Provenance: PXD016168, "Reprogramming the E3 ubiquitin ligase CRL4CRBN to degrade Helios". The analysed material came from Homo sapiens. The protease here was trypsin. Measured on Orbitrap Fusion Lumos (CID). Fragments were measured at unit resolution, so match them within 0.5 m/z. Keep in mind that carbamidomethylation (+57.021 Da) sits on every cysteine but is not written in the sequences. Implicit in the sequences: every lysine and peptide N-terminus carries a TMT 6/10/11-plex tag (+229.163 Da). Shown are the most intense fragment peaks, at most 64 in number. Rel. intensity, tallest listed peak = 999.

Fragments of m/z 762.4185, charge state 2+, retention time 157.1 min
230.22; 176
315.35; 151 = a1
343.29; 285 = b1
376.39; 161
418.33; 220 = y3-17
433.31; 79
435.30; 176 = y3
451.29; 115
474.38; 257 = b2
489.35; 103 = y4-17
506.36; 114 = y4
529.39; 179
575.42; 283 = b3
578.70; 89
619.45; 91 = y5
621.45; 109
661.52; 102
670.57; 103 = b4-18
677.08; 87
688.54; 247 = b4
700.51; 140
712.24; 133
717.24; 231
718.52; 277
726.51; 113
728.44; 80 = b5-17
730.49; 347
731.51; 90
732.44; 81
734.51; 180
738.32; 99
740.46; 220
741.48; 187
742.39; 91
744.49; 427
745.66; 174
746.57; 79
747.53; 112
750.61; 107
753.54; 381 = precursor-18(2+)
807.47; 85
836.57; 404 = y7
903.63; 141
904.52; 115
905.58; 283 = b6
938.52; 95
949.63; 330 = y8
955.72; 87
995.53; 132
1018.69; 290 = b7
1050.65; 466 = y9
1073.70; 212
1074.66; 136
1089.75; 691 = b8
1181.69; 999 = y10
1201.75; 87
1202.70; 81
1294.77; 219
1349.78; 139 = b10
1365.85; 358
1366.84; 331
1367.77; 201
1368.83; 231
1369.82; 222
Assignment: IMTLGCLAPYR
Confidence in the match: 99%
Theoretical neutral mass: 1522.8203 Da; Precursor error: +1.4 ppm; Backbone bonds with an ion: 8 of 10; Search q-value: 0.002; From protein: N-alpha-acetyltransferase 50 (NAA50, Q9GZZ1); Taxon: Homo sapiens; Precursor neutral mass: 1522.822 Da; Cleavage: one end was not made by the enzyme; Order not fixed by the main ion series: G5-C6, P9-Y10